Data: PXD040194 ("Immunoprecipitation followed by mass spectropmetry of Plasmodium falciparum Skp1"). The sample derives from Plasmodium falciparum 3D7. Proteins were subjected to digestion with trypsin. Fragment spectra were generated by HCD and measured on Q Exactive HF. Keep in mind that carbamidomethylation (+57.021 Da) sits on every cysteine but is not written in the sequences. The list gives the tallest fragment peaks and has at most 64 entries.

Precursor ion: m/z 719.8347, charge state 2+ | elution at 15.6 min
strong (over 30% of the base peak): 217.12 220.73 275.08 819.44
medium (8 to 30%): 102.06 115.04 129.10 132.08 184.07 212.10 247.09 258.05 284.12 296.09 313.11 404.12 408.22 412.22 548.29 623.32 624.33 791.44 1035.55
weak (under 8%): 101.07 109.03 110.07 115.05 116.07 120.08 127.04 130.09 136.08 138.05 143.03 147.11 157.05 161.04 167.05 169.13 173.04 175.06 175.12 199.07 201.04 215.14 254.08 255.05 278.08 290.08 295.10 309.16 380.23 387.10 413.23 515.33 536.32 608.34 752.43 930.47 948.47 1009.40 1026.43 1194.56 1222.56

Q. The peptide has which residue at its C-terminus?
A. T = threonine.

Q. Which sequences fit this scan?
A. NCEPGEKPNPVPT
ID confidence: 99%

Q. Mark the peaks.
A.
y2: 217.12
y4: 413.23
y6: 624.33
y7: 752.43
y10: 1035.55
b2: 275.08
b3: 404.12
b9: 1026.43
b11: 1222.56
y1-H2O: 102.06
b2-NH3: 258.05
b3-NH3: 387.10
b9-NH3: 1009.40
a2: 247.09
a11: 1194.56
int(EPG): 284.12
int(PNP): 309.16
int(PNPV): 408.22
int(PGEK): 412.22
int(PGEKPN): 623.32

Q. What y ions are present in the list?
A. y2, y4, y6, y7 and y10.

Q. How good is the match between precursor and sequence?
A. Referenced to the computed m/z of 719.8352, the error is -0.7 ppm.

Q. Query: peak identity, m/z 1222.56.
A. That peak, m/z 1222.56, is b11: the first 11 residues (NCEPGEKPNPV), charge 1+.

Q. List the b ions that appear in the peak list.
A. b2, b3, b9 and b11.